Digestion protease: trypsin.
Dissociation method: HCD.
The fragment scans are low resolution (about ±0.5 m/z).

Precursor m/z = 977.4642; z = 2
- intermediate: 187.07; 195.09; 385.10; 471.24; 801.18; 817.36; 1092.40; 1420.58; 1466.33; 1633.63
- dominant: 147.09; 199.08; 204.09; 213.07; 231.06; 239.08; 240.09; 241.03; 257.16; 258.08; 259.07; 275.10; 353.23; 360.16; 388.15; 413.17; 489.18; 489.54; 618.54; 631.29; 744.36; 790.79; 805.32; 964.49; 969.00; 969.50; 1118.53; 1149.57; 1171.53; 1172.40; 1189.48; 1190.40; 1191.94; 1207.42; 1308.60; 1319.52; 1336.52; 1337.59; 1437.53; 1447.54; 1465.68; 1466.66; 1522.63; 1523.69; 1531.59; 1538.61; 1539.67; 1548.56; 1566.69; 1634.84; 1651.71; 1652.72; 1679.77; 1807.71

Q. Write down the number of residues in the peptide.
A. 17 residues.

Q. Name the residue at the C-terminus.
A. The residue is lysine (K).

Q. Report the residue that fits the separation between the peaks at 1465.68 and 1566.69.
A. The match is threonine (T): gap 101.01, residue mass 101.05.

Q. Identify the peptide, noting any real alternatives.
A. EEDGAFRPSEAFETLQK, probability 0.99

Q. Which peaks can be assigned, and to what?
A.
- y1+, 147.09
- y2+, 275.10
- y3+, 388.15
- y4+, 489.18
- y10+, 1149.57
- y13+, 1523.69
- y14++, 790.79
- b7+, 805.32
- b10+, 1118.53
- b11+, 1189.48
- b12+, 1336.52
- b13+, 1465.68
- b14+, 1566.69
- b15+, 1679.77
- b16+, 1807.71
- y2-H2O+, 257.16
- y2-NH3+, 258.08
- y4-H2O+, 471.24
- b4-H2O+, 413.17
- b6-H2O+, 631.29
- b12-NH3+, 1319.52
- b13-H2O+, 1447.54
- b14-H2O+, 1548.56
- a2+, 231.06
- b11+ M+1, 1190.40
- b12+ M+1, 1337.59

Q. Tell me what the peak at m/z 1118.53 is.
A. The signal at m/z 1118.53 corresponds to b10+, namely the first 10 residues (EEDGAFRPSE), charge 1+.

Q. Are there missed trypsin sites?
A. Missed cleavages: none.

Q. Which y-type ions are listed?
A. y1, y2, y3, y4, y10, y13 and y14.